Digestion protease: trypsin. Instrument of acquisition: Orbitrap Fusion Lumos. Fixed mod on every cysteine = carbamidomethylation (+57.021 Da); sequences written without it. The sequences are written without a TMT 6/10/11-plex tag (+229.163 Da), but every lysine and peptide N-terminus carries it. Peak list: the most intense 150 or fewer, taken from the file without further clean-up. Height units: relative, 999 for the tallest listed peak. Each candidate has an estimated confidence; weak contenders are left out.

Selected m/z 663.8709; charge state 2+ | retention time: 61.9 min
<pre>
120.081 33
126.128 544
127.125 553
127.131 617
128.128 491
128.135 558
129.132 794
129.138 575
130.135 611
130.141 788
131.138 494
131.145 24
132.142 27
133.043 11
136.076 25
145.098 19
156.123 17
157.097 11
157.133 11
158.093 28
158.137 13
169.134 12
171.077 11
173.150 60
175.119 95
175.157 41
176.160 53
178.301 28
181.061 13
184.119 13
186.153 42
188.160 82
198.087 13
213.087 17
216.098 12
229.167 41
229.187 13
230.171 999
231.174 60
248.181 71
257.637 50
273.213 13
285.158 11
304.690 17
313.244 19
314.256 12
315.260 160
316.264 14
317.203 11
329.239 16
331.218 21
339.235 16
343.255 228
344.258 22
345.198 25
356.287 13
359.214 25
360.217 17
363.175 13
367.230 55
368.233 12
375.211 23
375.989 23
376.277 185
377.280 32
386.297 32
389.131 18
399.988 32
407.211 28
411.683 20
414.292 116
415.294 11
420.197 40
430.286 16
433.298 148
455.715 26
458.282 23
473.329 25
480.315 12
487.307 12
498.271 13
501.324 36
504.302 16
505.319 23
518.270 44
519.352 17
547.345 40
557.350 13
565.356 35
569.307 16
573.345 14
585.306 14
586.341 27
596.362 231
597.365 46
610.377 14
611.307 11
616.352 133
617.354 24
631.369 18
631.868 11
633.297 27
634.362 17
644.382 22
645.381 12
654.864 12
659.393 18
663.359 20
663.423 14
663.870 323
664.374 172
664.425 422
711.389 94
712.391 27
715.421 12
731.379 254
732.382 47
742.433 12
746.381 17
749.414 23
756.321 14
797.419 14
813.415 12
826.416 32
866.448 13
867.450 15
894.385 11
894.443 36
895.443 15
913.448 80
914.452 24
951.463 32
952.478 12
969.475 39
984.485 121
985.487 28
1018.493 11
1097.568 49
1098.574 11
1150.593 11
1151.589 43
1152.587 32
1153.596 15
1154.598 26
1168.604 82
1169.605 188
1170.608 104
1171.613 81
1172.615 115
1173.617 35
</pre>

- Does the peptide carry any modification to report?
  No modifications to list.

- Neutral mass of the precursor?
  1325.727 Da. Working: subtract the proton mass 1.00728 from the m/z, then multiply by 2.

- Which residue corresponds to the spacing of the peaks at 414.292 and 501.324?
  For a gap of 87.032, the match is serine (S), with residue mass 87.032.

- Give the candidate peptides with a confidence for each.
  LASDDYGK
How sure: 99%
Competing matches: none

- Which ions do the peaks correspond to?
  * 376.277 = y1
* 433.298 = y2
* 596.362 = y3
* 711.389 = y4
* 826.416 = y5
* 913.448 = y6
* 984.485 = y7
* 343.255 = b1
* 414.292 = b2
* 501.324 = b3
* 616.352 = b4
* 731.379 = b5
* 894.443 = b6
* 951.463 = b7
* 315.260 = a1
* 386.297 = a2
* 473.329 = a3
* 866.448 = a6
* 654.864 = precursor-18^2+
* 663.870 = precursor^2+
* 389.131 = internal-ASDD
* 136.076 = imm. Y
* 230.171 = tag ion
* 126.128 = tag reporter
* 127.125 = tag reporter
* 127.131 = tag reporter
* 128.128 = tag reporter
* 128.135 = tag reporter
* 129.132 = tag reporter
* 129.138 = tag reporter
* 130.135 = tag reporter
* 130.141 = tag reporter
* 131.138 = tag reporter
* 131.145 = tag reporter
* 132.142 = tag reporter iso1
* 231.174 = tag ion iso1
* 316.264 = a1 iso1
* 344.258 = b1 iso1
* 377.280 = y1 iso1
* 415.294 = b2 iso1
* 597.365 = y3 iso1
* 617.354 = b4 iso1
* 664.374 = precursor^2+ iso1
* 712.391 = y4 iso1
* 732.382 = b5 iso1
* 895.443 = b6 iso1
* 914.452 = y6 iso1
* 985.487 = y7 iso1